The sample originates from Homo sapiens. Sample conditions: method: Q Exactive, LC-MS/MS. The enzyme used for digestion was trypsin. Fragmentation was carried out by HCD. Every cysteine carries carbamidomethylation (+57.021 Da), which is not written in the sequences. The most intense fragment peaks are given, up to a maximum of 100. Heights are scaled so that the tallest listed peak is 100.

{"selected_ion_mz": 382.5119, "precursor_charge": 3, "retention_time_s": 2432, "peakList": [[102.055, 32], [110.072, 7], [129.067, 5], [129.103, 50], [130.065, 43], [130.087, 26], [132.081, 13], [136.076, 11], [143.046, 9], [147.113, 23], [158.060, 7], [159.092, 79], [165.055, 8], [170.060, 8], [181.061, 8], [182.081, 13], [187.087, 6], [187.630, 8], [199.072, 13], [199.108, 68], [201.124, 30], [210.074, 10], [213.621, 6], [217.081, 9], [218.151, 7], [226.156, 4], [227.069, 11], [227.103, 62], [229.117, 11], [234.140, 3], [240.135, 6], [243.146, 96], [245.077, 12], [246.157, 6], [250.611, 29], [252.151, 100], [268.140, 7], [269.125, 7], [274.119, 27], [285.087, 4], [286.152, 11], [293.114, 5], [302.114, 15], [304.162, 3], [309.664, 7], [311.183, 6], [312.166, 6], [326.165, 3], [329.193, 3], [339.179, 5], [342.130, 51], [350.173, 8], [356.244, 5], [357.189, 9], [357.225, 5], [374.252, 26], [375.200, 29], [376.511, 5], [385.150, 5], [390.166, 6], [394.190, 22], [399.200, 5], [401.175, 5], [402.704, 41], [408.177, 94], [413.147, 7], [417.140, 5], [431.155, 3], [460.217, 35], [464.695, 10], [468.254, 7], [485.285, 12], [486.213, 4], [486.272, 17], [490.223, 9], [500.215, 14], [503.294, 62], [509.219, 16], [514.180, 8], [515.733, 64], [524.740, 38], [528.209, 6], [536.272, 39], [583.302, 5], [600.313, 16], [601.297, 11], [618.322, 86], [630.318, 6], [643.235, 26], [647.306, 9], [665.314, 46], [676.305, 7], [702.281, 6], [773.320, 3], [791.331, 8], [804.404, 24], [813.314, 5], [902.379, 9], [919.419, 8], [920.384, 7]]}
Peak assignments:
147.113 → y1
218.151 → y2
374.252 → y3
187.630 → y3 2+
503.294 → y4
252.151 → y4 2+
618.322 → y5
309.664 → y5 2+
804.404 → y6
402.704 → y6 2+
460.217 → y7 2+
524.740 → y8 2+
227.103 → b2
342.130 → b3
528.209 → b4
643.235 → b5
464.695 → b7 2+
500.215 → b8 2+
129.103 → y1-H2O
130.087 → y1-NH3
201.124 → y2-NH3
356.244 → y3-H2O
357.225 → y3-NH3
485.285 → y4-H2O
486.272 → y4-NH3
243.146 → y4-H2O 2+
600.313 → y5-H2O
601.297 → y5-NH3
394.190 → y6-NH3 2+
515.733 → y8-H2O 2+
199.108 → a2
376.511 → precursor-H2O 3+
217.081 → internal ED-CO
227.069 → internal ED-H2O
245.077 → internal ED
268.140 → internal ER-H2O
274.119 → internal DW-CO
286.152 → internal ER
302.114 → internal DW
339.179 → internal ERA-H2O
357.189 → internal ERA
401.175 → internal DER
413.147 → internal EDW-H2O
417.140 → internal DWD
431.155 → internal EDW
102.055 → imm E
159.092 → imm W
Potential peptides:
1) PEDWDERAK 99%
Theoretical neutral mass: 1144.5149 Da
Error: -0.9 ppm
Protein: Calreticulin (CALR, P27797)
Residues: 216-224
Protein's organism: Homo sapiens
Observed mass: 1144.514 Da